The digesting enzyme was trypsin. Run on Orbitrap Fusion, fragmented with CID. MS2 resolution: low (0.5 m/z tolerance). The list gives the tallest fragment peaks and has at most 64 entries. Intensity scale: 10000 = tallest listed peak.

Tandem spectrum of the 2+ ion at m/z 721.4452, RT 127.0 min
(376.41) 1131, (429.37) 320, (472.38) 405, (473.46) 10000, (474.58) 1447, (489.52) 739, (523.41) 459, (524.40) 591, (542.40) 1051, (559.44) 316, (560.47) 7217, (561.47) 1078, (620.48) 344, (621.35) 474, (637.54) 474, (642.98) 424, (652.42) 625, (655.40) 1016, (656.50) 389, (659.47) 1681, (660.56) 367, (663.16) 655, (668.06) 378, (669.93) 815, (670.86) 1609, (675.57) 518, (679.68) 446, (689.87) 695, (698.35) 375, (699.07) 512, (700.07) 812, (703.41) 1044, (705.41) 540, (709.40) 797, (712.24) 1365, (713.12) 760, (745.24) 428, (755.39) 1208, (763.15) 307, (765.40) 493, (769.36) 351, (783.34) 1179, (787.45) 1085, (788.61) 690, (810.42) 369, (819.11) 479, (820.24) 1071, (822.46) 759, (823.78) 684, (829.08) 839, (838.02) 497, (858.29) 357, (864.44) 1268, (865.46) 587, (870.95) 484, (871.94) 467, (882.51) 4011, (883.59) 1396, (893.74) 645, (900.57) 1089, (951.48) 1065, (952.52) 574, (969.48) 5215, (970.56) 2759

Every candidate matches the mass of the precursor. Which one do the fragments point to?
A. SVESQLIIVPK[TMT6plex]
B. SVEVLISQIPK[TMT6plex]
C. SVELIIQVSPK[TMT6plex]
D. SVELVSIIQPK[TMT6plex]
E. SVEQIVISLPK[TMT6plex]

The peptide is SVELIIQVSPK[TMT6plex] (C). b and y ions with a match: 4 for A, 3 for B, 12 for C, 4 for D and 5 for E.

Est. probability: 99%
Marked peaks: {"y1": 376.41, "y2": 473.46, "y3": 560.47, "y4": 659.47, "y5": 787.45, "y6": 900.57, "b4": 429.37, "b6": 655.40, "b7": 783.34, "b8": 882.51, "b9": 969.48, "b5-H2O": 524.40, "b6-H2O": 637.54, "b7-H2O": 765.40, "b8-H2O": 864.44, "b9-H2O": 951.48, "b5 or y3-H2O": 542.40, "y2 13C": 474.58, "y3 13C": 561.47, "b6 13C": 656.50, "y4 13C": 660.56, "y5 13C": 788.61, "b8 13C": 883.59, "b9 13C": 970.56}